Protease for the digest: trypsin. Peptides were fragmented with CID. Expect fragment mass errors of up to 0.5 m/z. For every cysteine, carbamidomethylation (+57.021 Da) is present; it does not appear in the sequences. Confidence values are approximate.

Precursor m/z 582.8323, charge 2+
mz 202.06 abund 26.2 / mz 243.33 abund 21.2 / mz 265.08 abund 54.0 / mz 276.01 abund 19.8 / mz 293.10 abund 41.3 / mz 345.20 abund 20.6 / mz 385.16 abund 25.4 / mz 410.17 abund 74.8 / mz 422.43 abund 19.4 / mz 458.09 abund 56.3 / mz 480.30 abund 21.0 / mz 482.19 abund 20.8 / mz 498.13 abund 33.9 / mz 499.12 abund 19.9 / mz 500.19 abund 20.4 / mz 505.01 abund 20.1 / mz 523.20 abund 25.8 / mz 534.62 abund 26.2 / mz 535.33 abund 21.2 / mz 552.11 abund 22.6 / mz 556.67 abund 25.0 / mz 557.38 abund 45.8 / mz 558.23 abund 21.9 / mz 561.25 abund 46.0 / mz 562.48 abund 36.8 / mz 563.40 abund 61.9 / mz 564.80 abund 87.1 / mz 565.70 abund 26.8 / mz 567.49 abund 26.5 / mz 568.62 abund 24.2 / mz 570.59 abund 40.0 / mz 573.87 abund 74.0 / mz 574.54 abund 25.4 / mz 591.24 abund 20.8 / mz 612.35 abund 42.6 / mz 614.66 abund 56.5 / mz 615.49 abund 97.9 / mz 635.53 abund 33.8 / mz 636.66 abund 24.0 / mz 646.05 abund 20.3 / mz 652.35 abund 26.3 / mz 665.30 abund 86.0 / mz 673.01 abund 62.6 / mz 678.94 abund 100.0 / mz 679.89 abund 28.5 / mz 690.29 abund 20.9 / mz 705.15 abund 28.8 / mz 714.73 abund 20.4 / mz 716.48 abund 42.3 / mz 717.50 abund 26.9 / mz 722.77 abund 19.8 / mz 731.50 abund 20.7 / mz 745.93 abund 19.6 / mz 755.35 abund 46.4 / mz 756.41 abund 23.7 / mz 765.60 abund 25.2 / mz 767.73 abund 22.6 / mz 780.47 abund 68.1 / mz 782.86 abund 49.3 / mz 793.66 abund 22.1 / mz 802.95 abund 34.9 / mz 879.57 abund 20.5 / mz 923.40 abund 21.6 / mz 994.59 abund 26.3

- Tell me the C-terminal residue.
  Lysine [K].

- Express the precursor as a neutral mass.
  With 1.00728 as the proton mass, (m/z − 1.00728) × 2 = 1163.650 Da.

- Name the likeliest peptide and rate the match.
  GLDVQEISVAK[+6.0201] [99%]

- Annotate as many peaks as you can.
  y4 = 410.17 | p-H2O++ = 573.87 | y7 = 780.47 | b7 = 755.35 | y9++ = 498.13 | y9 = 994.59 | y6 = 652.35 | y5 = 523.20 | b4 = 385.16 | b7 isotope = 756.41 | b9-H2O = 923.40 | y8 = 879.57

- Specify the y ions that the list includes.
  y4, y5, y6, y7, y8 and y9.

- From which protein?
  Plasminogen (Plg, P20918), residues 648 to 658.

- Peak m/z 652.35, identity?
  The ion y6 accounts for m/z 652.35: the last 6 residues (EISVAK), charge 1+.

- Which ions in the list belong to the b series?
  b4 and b7.